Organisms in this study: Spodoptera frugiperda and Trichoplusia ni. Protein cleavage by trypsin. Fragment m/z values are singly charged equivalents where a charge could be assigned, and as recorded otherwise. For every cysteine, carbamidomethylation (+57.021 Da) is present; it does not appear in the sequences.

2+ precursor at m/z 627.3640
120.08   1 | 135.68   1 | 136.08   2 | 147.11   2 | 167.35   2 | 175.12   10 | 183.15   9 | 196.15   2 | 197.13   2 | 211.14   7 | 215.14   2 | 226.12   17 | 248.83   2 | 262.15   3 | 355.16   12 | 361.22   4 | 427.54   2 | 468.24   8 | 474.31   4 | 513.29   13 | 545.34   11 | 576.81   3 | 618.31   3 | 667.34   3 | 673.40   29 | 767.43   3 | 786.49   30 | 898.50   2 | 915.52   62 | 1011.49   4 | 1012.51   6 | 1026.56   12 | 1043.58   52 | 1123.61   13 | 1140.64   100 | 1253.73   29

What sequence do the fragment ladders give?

In neutral form, the 2+ precursor at m/z 627.3640 has a mass of 1252.713 Da.

y ions: C-terminus first, starting mass water plus a proton (19.018):
y1 175.12: +156.10 = R
y2 262.15: +87.03 = S
y3 361.22: +99.07 = V
y4 474.31: +113.09 = L/I
y5 545.34: +71.03 = A
y6 673.40: +128.06 = Q
y7 786.49: +113.09 = L/I
y8 915.52: +129.03 = E
y9 1043.58: +128.06 = Q
y10 1140.64: +97.06 = P
Last y ion to whole peptide (MH+): 113.08 = L/I

b series, read from the N-terminus, beginning at a proton (1.007):
b2 211.14: +210.13 = a gap that fits L/I + P (order open)
b4 468.24: +257.10 = a gap that fits A + W, or C(+57.02) + P, or E + Q (order open)

Peptide matched to the spectrum: LPQELQAIVSR, computed mass 1252.714 Da. Caveat: nothing in these steps tells L from I.

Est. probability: 0.99
Matched peaks: y1 at 175.12, a2 at 183.15, b2 at 211.14, internal PQ at 226.12, y2 at 262.15, internal PQE at 355.16, y3 at 361.22, b4 at 468.24, y4 at 474.31, y9-H2O++ at 513.29, y5 at 545.34, internal PQELQA at 667.34, y6 at 673.40, y7 at 786.49, y8-NH3 at 898.50, y8 at 915.52, y9-NH3 at 1026.56, y9 at 1043.58, y10-NH3 at 1123.61, y10 at 1140.64, precursor at 1253.73